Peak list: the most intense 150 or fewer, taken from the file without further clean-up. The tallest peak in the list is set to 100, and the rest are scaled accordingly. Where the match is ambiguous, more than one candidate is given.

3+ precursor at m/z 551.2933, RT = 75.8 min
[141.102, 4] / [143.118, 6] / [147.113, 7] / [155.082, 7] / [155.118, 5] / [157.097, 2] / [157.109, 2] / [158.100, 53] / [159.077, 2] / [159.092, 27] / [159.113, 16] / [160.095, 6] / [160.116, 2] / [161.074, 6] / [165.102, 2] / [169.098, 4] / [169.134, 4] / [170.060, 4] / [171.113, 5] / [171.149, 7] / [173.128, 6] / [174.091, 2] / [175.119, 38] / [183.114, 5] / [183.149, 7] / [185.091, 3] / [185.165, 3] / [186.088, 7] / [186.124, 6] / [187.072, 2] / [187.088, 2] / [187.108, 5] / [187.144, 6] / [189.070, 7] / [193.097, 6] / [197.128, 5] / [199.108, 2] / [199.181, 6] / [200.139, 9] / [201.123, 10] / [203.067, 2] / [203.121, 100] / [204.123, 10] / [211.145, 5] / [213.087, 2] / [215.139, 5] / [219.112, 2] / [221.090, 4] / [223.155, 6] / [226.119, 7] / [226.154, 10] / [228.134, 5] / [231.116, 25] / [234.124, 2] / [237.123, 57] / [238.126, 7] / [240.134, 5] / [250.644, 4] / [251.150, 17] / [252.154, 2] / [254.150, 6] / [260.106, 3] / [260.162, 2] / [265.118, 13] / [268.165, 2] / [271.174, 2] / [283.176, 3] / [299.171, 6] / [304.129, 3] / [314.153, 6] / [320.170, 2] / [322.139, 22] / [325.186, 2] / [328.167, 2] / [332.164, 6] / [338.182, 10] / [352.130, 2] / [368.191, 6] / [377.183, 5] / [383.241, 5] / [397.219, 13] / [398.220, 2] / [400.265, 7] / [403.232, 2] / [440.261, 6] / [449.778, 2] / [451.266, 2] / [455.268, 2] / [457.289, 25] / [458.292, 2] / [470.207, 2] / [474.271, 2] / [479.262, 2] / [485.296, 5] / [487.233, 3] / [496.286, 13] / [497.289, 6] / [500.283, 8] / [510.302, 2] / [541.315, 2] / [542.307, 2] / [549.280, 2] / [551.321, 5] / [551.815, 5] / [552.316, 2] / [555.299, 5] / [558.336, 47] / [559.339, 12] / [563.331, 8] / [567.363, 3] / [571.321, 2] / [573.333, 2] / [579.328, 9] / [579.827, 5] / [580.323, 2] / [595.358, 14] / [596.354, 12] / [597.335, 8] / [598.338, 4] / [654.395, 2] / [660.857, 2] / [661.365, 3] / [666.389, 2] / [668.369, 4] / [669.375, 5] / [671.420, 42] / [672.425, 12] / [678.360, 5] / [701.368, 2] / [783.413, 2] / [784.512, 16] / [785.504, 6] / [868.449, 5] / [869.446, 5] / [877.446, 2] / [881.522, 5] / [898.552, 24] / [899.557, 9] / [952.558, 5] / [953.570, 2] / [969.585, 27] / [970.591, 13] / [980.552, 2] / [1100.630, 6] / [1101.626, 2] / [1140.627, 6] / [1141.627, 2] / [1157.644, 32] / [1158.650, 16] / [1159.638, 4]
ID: MVTYGMANLLTGPKR, 99%
Modifications: none
Chemical formula: C72H122N20O20S2
Calculated monoisotopic mass: 1650.8586 Da
Error: -0.3 ppm
Share of listed intensity explained: 60%
Protein: Synaptic vesicle membrane protein VAT-1 homolog (VAT1, F6XC16)
Residues: 289-303
Taxon: Equus caballus
Residues whose order the peaks leave open: M1-V2, P13-K14
Peak assignments: 155.082 is int(GP), 157.109 is y1-18, 159.077 is int(TG), 161.074 is int(GM-28), 173.128 is int(VT-28), 175.119 is y1, 183.114 is int(VT-18), 186.088 is int(AN), 187.144 is int(LT-28), 189.070 is int(GM), 197.128 is int(LT-18), 200.139 is int(NL-28), 201.123 is int(VT), 203.121 is a2, 204.123 is a2 iso1, 215.139 is int(LT), 228.134 is int(NL), 231.116 is b2, 237.123 is int(TY-28), 238.126 is int(TY-28) iso1, 260.106 is int(GMA), 265.118 is int(TY), 299.171 is int(ANL), 304.129 is int(TYG-18), 314.153 is b3-18, 322.139 is int(TYG), 332.164 is b3, 352.130 is int(YGM), 383.241 is y3-17, 400.265 is y3, 440.261 is y4-17, 449.778 is y8(2+), 457.289 is y4, 458.292 is y4 iso1, 485.296 is y9(2+), 541.315 is y5-17, 542.307 is y10-17(2+), 558.336 is y5, 559.339 is y5 iso1, 579.328 is y11(2+), 579.827 is y11(2+) iso1, 580.323 is y11(2+) iso2, 654.395 is y6-17, 660.857 is y12(2+), 661.365 is y12(2+) iso1, 671.420 is y6, 672.425 is y6 iso1, 784.512 is y7, 881.522 is y8-17, 898.552 is y8, 899.557 is y8 iso1, 952.558 is y9-17, 953.570 is y9-17 iso1, 969.585 is y9, 970.591 is y9 iso1, 1100.630 is y10, 1101.626 is y10 iso1, 1140.627 is y11-17, 1141.627 is y11-17 iso1, 1157.644 is y11, 1158.650 is y11 iso1
Probably mixed in: KPGVNVASDWSIHLQ (3+, m/z 550.96): 226.154 is b2, 260.162 is y2, 283.176 is b3, 397.219 is y3, 496.286 is b5, 510.302 is y4, 595.358 is b6, 597.335 is y5, 666.389 is b7, 783.413 is y6, 868.449 is b9

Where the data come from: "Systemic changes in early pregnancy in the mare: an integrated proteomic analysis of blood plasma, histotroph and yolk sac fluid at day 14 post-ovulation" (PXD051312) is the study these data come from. Sample origin: Equus caballus. The peptides result from digestion with trypsin. Fragmentation method: HCD.